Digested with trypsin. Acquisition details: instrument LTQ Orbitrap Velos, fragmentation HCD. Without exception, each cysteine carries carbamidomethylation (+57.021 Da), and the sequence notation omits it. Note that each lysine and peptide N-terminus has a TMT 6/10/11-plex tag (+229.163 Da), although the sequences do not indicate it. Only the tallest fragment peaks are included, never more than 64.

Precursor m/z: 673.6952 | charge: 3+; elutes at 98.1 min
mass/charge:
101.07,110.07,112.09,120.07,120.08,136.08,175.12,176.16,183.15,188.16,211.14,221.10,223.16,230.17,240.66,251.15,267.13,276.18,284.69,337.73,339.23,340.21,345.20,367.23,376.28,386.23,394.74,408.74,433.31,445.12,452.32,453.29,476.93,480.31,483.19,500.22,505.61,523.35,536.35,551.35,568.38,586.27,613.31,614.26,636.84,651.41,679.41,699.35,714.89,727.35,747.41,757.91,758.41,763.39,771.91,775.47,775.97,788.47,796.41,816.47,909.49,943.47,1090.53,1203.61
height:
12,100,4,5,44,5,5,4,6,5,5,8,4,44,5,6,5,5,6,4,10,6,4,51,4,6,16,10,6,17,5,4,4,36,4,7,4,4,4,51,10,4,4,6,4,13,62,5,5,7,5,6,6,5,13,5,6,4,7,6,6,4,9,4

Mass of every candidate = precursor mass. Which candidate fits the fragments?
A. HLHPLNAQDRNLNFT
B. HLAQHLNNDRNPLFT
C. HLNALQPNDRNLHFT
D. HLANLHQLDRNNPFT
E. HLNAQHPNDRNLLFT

Best fit: B
Matched ions (b and y): 5 for A, 17 for B, 5 for C, 7 for D and 5 for E.

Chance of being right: 99%
Matched peaks:
110.07: immonium H
679.41: b4
367.23: b1
551.35: b3
230.17: tag ion
120.08: immonium F
480.31: b2
771.91: b11^2+
651.41: a4
101.07: immonium Q
339.23: a1
408.74: b5^2+
1090.53: y9
500.22: int NNDR
340.21: b4^2+
816.47: b5
183.15: int PL-28
251.15: int HL
240.66: b2^2+
747.41: y6
452.32: a2
763.39: b11-17^2+
211.14: int PL
276.18: b3^2+
120.07: y1
714.89: b10^2+
267.13: y2
223.16: int HL-28
636.84: b9^2+
112.09: immonium R-17
788.47: a5
1203.61: y10
523.35: a3